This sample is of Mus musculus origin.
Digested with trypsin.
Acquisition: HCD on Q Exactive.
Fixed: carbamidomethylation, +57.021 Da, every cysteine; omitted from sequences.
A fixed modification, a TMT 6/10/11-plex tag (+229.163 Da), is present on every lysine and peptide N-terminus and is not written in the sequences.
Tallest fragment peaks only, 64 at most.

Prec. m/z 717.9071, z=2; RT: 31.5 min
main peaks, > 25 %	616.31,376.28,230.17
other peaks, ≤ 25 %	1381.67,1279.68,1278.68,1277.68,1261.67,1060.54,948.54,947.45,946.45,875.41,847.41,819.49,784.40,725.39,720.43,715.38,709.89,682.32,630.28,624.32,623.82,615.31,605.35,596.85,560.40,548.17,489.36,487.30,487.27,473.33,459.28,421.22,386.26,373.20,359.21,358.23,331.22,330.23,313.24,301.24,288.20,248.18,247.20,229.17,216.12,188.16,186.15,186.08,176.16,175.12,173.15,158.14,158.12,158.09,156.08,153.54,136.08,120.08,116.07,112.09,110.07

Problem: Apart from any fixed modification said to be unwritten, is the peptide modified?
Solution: No, none to report.

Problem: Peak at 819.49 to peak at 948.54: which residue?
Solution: The match is glutamate (E): gap 129.05, residue mass 129.04.

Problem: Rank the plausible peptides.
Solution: QEEVCAIK, probability 0.99

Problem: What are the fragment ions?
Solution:
| m/z | ion |
|---|---|
| 376.28 | y1 +K |
| 489.36 | y2 +I |
| 560.40 | y3 +A |
| 720.43 | y4 +C |
| 819.49 | y5 +V |
| 948.54 | y6 +E |
| 358.23 | b1 +Q |
| 487.27 | b2 +E |
| 616.31 | b3 +E |
| 715.38 | b4 +V |
| 875.41 | b5 +C |
| 946.45 | b6 +A |
| 330.23 | a1 |
| 459.28 | a2 |
| 847.41 | a5 |
| 230.17 | tag ion |

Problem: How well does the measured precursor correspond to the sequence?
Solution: m/z (calc) = 717.9050; error = +3.0 ppm.

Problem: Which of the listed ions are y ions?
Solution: y1, y2, y3, y4, y5 and y6.

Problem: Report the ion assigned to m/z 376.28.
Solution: For m/z 376.28, the assignment is y1: the last residue (K), charge 1+.